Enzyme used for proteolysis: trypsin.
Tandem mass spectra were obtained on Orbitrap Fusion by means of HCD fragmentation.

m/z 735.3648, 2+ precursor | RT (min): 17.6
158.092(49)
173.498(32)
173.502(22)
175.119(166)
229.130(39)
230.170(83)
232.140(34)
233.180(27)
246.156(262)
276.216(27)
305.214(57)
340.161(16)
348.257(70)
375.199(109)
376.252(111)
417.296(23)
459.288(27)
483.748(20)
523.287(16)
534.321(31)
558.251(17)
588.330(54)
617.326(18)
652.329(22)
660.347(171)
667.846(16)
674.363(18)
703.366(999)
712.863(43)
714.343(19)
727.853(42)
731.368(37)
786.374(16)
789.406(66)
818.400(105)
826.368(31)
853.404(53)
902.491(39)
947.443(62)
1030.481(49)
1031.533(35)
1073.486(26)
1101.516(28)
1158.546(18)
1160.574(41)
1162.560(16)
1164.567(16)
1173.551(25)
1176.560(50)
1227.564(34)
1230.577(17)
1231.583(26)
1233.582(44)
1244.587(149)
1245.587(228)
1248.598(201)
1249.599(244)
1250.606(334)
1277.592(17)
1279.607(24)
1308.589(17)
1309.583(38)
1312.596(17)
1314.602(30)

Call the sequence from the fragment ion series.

In neutral form, the 2+ precursor at m/z 735.3648 has a mass of 1468.715 Da.

The y series is read from the C-terminus and starts from water plus a proton (19.018):
y1 175.119: +156.101 = R
y2 246.156: +71.037 = A
y3 375.199: +129.043 = E
y5 617.326: +242.127 = possibly E + L/I
y6 731.368: +114.042 = N
y7 818.400: +87.032 = S
y8 947.443: +129.043 = E
Last y -> MH+ (whole peptide): 522.28 = possibly A + M(+15.99), or M + S, after taking off the terminal +304.21

From the N-terminus, the b series, with one proton (1.007) as its origin:
b1 376.252: +375.245 = A with the terminal +304.21
b2 523.287: +147.035 = M(+15.99)
b3 652.329: +129.042 = E
b5 853.404: +201.075 = possibly N + S

Combined: [TMTpro]-AM[Oxidation]ESN<gap 242.127>EAR. These steps give only the mass of each gap.

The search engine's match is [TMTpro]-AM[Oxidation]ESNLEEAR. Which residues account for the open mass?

LE weighs 242.127, for the gap of 242.127.
The peptide's calculated mass is 1468.715 Da.

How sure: 0.99
Fragment ions: precursor-CH4SO++ = 703.366, y2+ = 246.156, y1+ = 175.119, b1+ = 376.252, y3+ = 375.199, y7+ = 818.400, a1+ = 348.257, b5-CH4SO+ = 789.406, y8+ = 947.443, whole tag = 305.214, b3-CH4SO+ = 588.330, b5+ = 853.404, y1-NH3+ = 158.092, y9-CH4SO+ = 1030.481, b8-CH4SO+ = 1160.574, y2-NH3+ = 229.130, b6-CH4SO+ = 902.491, y6+ = 731.368, b7-CH4SO+ = 1031.533, b2-CH4SO+ = 459.288, b3+ = 652.329, y6-NH3+ = 714.343, y5+ = 617.326, b9-H2O+ = 1277.592, b2+ = 523.287